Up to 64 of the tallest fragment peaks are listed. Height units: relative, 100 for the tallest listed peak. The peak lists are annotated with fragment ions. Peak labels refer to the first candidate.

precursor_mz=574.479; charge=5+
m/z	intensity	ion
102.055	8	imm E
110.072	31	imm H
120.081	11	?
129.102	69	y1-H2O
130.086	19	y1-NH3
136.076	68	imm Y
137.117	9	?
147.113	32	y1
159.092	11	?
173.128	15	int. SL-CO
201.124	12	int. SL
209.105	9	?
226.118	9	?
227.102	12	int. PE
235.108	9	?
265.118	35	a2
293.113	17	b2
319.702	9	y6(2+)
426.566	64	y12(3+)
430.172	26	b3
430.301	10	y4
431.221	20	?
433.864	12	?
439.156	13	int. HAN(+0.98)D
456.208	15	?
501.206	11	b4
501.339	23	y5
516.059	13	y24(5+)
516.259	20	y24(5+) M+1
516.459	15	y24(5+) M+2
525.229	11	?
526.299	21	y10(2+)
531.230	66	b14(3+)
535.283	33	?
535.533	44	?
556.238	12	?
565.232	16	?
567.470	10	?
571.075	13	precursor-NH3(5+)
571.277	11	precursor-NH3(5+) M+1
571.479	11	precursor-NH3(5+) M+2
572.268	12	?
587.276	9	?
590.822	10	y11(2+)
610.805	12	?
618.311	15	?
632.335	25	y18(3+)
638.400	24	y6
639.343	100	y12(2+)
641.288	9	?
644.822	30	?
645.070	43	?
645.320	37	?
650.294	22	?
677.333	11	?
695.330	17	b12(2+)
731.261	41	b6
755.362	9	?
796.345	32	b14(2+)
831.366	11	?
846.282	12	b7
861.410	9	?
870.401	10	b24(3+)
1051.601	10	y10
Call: YEHAN(+0.98)DDKSSLKSDPEGENIHAGLLK
Certainty: 99%
Close rivals: -
Modified residues: deamidation on N5
Matched intensity: 67%
Bond coverage: 15 of 25
Source protein: Pyridoxal-dependent decarboxylase domain-containing protein 1 (PDXDC1, Q6P996)
Organism: Homo sapiens

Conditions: organism=Homo sapiens. Sample conditions: material: FFPE prostate tissue; extract: whole cell protein extract; method: super-SILAC spike-in, SAX fractionation, Q Exactive. The enzyme used for digestion was trypsin. Fragmentation = HCD.